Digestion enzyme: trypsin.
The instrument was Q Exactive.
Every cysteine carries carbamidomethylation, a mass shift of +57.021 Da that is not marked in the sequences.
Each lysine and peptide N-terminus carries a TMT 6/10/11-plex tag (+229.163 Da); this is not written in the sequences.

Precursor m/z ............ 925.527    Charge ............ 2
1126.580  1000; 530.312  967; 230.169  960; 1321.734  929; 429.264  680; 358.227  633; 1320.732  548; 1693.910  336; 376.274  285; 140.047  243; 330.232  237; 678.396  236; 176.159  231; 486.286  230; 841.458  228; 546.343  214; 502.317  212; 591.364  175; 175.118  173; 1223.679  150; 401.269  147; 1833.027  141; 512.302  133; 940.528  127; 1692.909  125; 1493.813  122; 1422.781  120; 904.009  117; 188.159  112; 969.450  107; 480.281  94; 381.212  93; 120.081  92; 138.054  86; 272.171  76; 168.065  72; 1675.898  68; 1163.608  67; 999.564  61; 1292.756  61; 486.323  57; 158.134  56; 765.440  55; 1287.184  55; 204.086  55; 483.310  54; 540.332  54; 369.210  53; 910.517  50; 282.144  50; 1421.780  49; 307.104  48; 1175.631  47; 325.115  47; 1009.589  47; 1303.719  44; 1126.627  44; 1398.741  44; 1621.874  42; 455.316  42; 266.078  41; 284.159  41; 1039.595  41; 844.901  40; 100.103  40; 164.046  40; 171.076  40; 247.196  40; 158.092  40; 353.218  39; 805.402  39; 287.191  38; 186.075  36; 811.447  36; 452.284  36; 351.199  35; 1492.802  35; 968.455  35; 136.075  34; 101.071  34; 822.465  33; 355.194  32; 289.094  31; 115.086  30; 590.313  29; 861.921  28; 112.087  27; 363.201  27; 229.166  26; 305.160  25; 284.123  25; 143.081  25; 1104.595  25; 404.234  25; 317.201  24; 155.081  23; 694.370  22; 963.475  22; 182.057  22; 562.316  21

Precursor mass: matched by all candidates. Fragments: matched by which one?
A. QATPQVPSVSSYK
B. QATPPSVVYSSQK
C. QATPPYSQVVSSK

Answer B: QATPPSVVYSSQK. The b and y ion matches total 8 for A, 17 for B and 9 for C.

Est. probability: 0.99
Assigned peaks:
101.071	imm(Q)
136.075	imm(Y)
230.169	intact tag
282.144	internal-PPS
284.159	internal-PSV
330.232	a1
358.227	b1
376.274	y1
381.212	internal-PPSV
401.269	a2
429.264	b2
480.281	internal-PPSVV
486.323	y2-H2O
502.317	a3
512.302	b3-H2O
530.312	b3
591.364	y3
678.396	y4
811.447	b6
841.458	y5
910.517	b7
940.528	y6
1009.589	b8
1039.595	y7
1126.627	y8
1223.679	y9
1320.732	y10
1421.780	y11
1492.802	y12